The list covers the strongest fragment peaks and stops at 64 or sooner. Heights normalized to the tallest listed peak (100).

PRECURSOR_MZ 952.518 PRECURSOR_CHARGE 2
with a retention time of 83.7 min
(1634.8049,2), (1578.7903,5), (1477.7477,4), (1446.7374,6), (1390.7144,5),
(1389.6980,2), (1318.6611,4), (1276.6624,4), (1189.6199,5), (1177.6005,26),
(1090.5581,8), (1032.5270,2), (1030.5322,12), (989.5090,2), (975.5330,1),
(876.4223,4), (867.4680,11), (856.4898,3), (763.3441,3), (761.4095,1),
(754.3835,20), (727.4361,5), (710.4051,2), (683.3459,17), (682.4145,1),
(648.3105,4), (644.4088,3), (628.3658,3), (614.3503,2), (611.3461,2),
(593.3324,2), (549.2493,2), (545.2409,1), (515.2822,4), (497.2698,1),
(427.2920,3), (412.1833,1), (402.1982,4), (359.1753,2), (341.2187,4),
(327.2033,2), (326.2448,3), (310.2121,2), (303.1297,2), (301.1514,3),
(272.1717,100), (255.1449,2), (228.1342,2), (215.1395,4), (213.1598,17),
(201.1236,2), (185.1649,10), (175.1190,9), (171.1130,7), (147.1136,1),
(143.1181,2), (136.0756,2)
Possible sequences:
- VLITSNVFYIAPQADPR: weak
- VLLTSNVFYIAPQADPR: weak
Neutral mass: 1903.021 Da
Annotation (first sequence): imm(Y) (136.0756); y1 (175.1190); a2 (185.1649); b2 (213.1598); int. IT (215.1395); y2-17 (255.1449); y2 (272.1717); int. SNV (301.1514); int. TSN (303.1297); b3 (326.2448); int. TSNV (402.1982); int. PQAD (412.1833); b4 (427.2920); b6-17 (611.3461); b6 (628.3658); y6 (683.3459); b7-17 (710.4051); b7 (727.4361); y7 (754.3835); b8-18 (856.4898); y8 (867.4680); y9 (1030.5322); y10 (1177.6005); y11 (1276.6624); y12 (1390.7144); y13 (1477.7477); y14 (1578.7903)

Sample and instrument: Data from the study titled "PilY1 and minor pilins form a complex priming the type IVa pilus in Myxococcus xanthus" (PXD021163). In terms of species, the sample is from Myxococcus xanthus DK 1622. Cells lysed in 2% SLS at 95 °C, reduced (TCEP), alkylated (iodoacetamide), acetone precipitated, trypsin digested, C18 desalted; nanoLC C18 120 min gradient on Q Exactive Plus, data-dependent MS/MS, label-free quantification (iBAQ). Recorded for this sample: strain: DK1622 derivative. Protein digestion was performed with trypsin.